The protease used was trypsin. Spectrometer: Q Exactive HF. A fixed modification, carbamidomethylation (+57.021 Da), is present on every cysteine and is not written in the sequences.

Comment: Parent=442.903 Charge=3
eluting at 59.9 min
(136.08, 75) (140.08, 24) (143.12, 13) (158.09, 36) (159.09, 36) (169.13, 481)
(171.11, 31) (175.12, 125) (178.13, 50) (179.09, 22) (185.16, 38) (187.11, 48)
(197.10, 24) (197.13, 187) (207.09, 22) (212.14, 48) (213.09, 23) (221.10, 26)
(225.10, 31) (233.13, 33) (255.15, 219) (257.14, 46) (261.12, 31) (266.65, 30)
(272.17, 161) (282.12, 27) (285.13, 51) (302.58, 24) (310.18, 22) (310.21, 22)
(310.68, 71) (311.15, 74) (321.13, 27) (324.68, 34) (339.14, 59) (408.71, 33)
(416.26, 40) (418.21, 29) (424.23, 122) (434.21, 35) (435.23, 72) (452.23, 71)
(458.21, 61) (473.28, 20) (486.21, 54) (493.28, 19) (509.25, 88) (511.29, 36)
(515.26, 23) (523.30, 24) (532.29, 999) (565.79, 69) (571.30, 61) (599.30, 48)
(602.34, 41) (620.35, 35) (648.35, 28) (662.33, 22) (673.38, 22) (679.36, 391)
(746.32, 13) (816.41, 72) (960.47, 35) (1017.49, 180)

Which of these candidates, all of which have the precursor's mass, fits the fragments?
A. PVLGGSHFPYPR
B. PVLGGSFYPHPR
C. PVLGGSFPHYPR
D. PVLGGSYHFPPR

The answer is A. Per candidate, the matched b and y ions number 18 for A, 12 for B, 13 for C and 12 for D.

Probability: 0.99
Fragment assignments: 136.08 Y immonium | 143.12 internal-LG-CO | 158.09 y(1)-NH3 | 169.13 a(2) | 171.11 internal-LG | 175.12 y(1) | 197.10 internal-SH-CO | 197.13 b(2) | 207.09 internal-SH-H2O | 225.10 internal-SH | 233.13 internal-PY-CO | 255.15 y(2)-NH3 | 257.14 internal-HF-CO | 261.12 internal-PY | 266.65 y(4)++ | 272.17 y(2) | 282.12 internal-GSH | 285.13 internal-HF | 310.21 b(3) | 324.68 b(7)++ | 339.14 internal-GGSH | 408.71 y(6)++ | 418.21 y(3)-NH3 | 435.23 y(3) | 452.23 y(7)++ | 493.28 b(6)-H2O | 509.25 y(9)++ | 511.29 b(6) | 515.26 y(4)-NH3 | 532.29 y(4) | 565.79 y(10)++ | 620.35 a(7) | 648.35 b(7) | 662.33 y(5)-NH3 | 679.36 y(5) | 816.41 y(6) | 960.47 y(8) | 1017.49 y(9)